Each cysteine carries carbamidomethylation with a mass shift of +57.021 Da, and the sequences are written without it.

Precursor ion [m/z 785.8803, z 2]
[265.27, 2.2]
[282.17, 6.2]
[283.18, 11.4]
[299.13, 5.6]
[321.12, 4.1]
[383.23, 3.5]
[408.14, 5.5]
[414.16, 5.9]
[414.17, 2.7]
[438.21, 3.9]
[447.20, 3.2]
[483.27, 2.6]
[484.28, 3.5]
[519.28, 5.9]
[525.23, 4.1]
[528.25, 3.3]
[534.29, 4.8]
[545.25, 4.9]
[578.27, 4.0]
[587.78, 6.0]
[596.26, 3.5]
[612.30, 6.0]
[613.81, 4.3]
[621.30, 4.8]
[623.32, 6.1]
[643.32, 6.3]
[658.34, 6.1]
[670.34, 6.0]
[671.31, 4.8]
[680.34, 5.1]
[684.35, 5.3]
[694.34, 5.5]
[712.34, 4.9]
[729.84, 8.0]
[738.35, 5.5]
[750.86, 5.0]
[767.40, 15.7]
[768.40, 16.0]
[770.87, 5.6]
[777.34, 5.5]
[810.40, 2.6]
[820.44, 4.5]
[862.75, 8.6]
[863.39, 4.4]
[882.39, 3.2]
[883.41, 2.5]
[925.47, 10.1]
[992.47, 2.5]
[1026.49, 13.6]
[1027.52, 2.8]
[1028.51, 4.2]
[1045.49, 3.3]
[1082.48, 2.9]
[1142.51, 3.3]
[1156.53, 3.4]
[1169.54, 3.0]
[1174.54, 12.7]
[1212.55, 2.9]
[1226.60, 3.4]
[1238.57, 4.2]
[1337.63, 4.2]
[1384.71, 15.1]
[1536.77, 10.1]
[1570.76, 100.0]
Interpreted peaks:
* 925.47 = y9
* 1026.49 = y10 +T
* 1226.60 = y12 +SL
* 613.81 = y12^2
* 1384.71 = y14 +AS
* 545.25 = b6
* 882.39 = b9 +TVD[Cation:Na]
* 1082.48 = b11 +VT
* 1169.54 = b12 +S
* 1337.63 = b14 +PA
* 414.16 = b5-18
* 1570.76 = precursor
Proposed sequence: ADASSLTVDVTSPASK plus a sodium ion in place of a proton (+21.982 Da), site not determined
How sure: 0.90
Measured neutral mass: 1569.746 Da

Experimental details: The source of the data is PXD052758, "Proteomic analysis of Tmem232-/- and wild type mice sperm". The sample was obtained from Mus musculus. Conditions of this sample: material: sperm from caudal epididymis; time: 8 weeks old; multiplexed genotypes: Tmem232 knockout and wild type. Protein cleavage by trypsin. For these measurements the instrument was timsTOF Pro. Fragment m/z values are singly charged equivalents where a charge could be assigned, and as recorded otherwise.